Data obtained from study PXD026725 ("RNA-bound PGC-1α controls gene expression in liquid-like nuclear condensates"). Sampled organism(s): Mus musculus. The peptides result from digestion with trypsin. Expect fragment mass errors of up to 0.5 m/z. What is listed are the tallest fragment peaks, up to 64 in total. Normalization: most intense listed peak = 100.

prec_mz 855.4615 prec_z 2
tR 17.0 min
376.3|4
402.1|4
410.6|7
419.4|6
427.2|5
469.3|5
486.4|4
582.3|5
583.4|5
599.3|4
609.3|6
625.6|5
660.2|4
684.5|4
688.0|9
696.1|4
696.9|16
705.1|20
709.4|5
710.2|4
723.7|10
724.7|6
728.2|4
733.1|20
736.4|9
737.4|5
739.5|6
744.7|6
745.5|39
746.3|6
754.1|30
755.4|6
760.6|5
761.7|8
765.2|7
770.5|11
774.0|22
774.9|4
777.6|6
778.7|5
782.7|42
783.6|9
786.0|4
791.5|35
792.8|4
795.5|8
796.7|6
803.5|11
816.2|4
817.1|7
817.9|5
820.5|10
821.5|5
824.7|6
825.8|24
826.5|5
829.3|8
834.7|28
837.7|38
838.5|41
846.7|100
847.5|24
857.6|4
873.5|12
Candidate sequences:
  RVGRRPDQQLQGDGK (very strong)
Elemental formula: C69H120N28O23
Calculated monoisotopic mass: 1708.9081 Da
Share of listed intensity explained: 38%
Protein match: SERPINE1 mRNA-binding protein 1 (Serbp1, Q9CY58)
Position in protein: 108-122
Protein's organism: Mus musculus
Neutral mass: 1708.908 Da
Interpreted peaks: {"846.7": "p-H2O²⁺", "782.7": "b14²⁺", "745.5": "y7", "837.7": "b7", "754.1": "b13²⁺", "873.5": "y8", "820.5": "b7-NH3", "746.3": "y7 13C", "469.3": "b4", "625.6": "b5", "821.5": "b7-NH3 13C", "599.3": "y6-H2O", "376.3": "y4"}